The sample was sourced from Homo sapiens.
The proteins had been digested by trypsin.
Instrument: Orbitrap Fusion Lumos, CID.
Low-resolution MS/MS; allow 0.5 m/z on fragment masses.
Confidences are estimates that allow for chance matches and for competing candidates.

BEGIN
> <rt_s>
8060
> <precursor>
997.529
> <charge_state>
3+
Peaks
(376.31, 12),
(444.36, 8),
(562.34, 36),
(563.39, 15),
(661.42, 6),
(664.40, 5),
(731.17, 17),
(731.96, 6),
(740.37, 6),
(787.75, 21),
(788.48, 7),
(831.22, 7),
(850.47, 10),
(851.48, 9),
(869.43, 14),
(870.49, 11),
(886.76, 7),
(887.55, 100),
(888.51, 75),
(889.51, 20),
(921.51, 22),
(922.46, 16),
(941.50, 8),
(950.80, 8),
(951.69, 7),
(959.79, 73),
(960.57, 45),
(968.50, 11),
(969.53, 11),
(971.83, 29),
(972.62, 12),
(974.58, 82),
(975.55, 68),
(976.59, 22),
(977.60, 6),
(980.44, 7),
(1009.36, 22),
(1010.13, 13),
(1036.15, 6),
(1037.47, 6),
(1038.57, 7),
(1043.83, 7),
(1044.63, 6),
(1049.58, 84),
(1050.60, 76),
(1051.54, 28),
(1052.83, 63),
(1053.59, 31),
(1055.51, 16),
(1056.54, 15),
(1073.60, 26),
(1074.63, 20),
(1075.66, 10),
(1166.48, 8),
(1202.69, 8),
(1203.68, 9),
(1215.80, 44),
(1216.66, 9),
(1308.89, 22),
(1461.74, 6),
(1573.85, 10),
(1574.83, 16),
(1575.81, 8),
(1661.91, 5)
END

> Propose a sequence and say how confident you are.
[+229.1629]-LASYWAQPQDALSQEVSPEVWK[+229.1629]
Reliability: 0.99
Next best: none in contention

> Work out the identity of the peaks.
376.31  y1+
444.36  y5++
562.34  y2+
563.39  y2+ isotope
661.42  y3+
664.40  b4+
731.17  b11++
787.75  b12++
831.22  b13++
850.47  b5+
869.43  y5-H2O+
887.55  y5+
921.51  b6+
922.46  b6+ isotope
959.79  b15++
971.83  y15++
974.58  y6+
1009.36  b16++
1049.58  b7+
1052.83  b17++
1073.60  y7+
1074.63  y7+ isotope
1202.69  y8+
1573.85  b12+